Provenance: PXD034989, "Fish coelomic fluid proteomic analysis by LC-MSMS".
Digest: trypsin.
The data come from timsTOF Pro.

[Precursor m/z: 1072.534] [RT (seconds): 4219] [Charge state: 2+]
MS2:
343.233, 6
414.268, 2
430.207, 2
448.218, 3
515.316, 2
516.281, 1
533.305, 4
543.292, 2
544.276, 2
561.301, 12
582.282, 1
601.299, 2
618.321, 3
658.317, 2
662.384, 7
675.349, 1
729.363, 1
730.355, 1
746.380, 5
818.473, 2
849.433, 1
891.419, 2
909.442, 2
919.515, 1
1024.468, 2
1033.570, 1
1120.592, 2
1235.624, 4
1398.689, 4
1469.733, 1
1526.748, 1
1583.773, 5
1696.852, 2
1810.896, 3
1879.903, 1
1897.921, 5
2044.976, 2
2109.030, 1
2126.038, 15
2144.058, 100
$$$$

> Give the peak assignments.
prec (2144.058); b5 (561.301); y6 (662.384); y3 (343.233); y19 (1897.921); y16 (1583.773); b8 (746.380); a5 (533.305); y13 (1398.689); y12 (1235.624); b4 (448.218); b6 (618.321); y18 (1810.896); b9 (909.442); y5 (515.316); y17 (1696.852); y8 (818.473); b4-H2O (430.207); y20 (2044.976); b7-NH3 (658.317); b6-NH3 (601.299); b9-H2O (891.419); y11 (1120.592); y4 (414.268); b5-H2O (543.292); b5-NH3 (544.276); b10 (1024.468); y10 (1033.570); b8-NH3 (729.363); y19-H2O (1879.903); y15 (1526.748); y9 (919.515); b7 (675.349); y14 (1469.733)

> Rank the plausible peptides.
1. VFSNIGGAYDSNTGVFTAPVK	0.99

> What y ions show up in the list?
y3, y4, y5, y6, y8, y9, y10, y11, y12, y13, y14, y15, y16, y17, y18, y19 and y20.

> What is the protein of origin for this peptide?
Complement C1q-like protein 4 (LOC113119799, A0A6P6RIG3, Carassius auratus), residues 107 to 127.

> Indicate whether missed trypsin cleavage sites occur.
The peptide contains none.

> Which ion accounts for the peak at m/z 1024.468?
Identity of m/z 1024.468: b10 - the first 10 residues (VFSNIGGAYD), charge 1+.